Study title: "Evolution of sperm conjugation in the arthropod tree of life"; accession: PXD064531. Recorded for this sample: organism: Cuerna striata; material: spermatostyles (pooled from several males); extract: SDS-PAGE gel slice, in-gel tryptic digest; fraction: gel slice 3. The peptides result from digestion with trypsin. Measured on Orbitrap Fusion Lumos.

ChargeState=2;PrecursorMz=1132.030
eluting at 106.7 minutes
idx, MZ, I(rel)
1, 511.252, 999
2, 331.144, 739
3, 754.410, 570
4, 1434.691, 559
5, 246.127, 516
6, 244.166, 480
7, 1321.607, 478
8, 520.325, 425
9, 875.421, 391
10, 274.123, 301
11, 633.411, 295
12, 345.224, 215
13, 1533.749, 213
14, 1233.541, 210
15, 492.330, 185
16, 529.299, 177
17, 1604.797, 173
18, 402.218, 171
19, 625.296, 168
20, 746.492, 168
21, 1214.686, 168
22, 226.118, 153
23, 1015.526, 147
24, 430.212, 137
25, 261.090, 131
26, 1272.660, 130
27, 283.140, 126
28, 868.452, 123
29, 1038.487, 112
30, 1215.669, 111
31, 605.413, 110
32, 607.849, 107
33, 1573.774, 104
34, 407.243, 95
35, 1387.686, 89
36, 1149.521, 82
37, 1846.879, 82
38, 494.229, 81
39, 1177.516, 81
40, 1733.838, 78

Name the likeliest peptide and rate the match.
C(cam)IGVMEWDGSIFNPQGIDPK
Confidence: 99%

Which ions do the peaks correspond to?
  244.166 y(2)
  529.299 y(5)
  754.410 y(7)
  868.452 y(8)
  1015.526 y(9)
  1272.660 y(12)
  1387.686 y(13)
  1573.774 y(14)
  274.123 b(2)
  331.144 b(3)
  430.212 b(4)
  246.127 a(2)
  402.218 a(4)
  283.140 int PQG
  511.252 int PQGID

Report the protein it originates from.
glutamate dehydrogenase [NAD(P)(+)] (g.38280, A0A1B6EWB4, Cuerna arida), residues 313 to 332.

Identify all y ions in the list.
y2, y5, y7, y8, y9, y12, y13 and y14.

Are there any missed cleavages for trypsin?
No site was missed.